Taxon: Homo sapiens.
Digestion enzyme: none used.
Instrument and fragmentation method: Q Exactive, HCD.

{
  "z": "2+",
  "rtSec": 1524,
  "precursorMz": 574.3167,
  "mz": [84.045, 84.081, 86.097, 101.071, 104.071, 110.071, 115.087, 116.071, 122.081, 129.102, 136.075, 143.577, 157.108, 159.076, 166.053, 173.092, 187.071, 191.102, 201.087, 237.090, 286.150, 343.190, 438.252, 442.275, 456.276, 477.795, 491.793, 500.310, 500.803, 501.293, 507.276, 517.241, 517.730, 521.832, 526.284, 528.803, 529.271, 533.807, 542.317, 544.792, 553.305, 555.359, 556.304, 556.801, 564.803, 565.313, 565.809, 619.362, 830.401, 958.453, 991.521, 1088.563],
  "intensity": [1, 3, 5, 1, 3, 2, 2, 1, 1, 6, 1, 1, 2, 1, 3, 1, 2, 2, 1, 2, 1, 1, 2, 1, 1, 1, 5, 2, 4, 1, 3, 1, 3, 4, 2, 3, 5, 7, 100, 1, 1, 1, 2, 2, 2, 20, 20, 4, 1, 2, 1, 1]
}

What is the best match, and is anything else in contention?
REKDRLLAM(+15.99) (0.99)

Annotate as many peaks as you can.
84.045 = imm(E-H2O), 84.081 = imm(K-NH3), 86.097 = imm(L/I), 166.053 = y1, 173.092 = y2-CH4SO, 237.090 = y2, 286.150 = b2, 343.190 = b5^2, 456.276 = b7^2, 491.793 = b8^2, 529.271 = b4, 542.317 = parent-CH4SO^2, 555.359 = y5-CH4SO, 565.313 = parent-H2O^2, 565.809 = parent-NH3^2, 619.362 = y5, 991.521 = y8

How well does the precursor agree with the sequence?
We calculate m/z 574.3162, so the error is +0.8 ppm.